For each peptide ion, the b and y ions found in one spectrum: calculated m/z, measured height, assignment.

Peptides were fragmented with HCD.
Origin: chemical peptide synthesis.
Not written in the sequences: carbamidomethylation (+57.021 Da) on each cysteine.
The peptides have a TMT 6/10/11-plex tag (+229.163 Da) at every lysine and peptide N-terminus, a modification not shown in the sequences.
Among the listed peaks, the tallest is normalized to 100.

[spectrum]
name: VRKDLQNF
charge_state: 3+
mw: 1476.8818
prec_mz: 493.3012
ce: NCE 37
166.086   57 [y1]
243.174   3 [b2^2+]
280.129   20 [y2]
329.239   20 [b1]
421.802   7 [b3^2+]
479.316   100 [b4^2+]
485.340   3 [b2]
535.858   60 [b5^2+]
575.333   3 [y7^2+]
599.887   37 [b6^2+]
656.909   20 [b7^2+]

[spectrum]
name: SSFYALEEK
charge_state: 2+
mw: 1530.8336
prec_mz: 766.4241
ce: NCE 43
317.202   66 [b1]
374.226   6 [y4^2+]
376.276   71 [y1]
404.234   84 [b2]
505.318   60 [y2]
551.303   96 [b3]
634.361   38 [y3]
714.366   100 [b4]
747.445   29 [y4]
785.403   87 [b5]
818.482   27 [y5]
898.487   26 [b6]
981.545   11 [y6]
1027.530   20 [b7]
1128.614   7 [y7]
1156.572   6 [b8]
1215.646   4 [y8]

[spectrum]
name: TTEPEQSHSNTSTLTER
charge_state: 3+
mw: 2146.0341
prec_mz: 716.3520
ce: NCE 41
175.119   31 [y1]
304.162   4 [y2]
331.218   12 [b1]
405.209   6 [y3]
432.266   18 [b2]
518.293   6 [y4]
561.308   100 [b3]
570.280   3 [b8^2+]
573.281   4 [y10^2+]
613.796   4 [b9^2+]
619.341   7 [y5]
658.361   6 [b4]
670.818   2 [b10^2+]
706.373   14 [y6]
721.341   1 [b11^2+]
787.404   40 [b5]
793.874   2 [y14^2+]
807.421   14 [y7]
915.462   23 [b6]
921.464   24 [y8]
922.447   8 [b15^2+]
1002.494   18 [b7]
1008.496   54 [y9]
1145.555   10 [y10]
1232.587   8 [y11]
1360.645   2 [y12]
1586.740   1 [y14]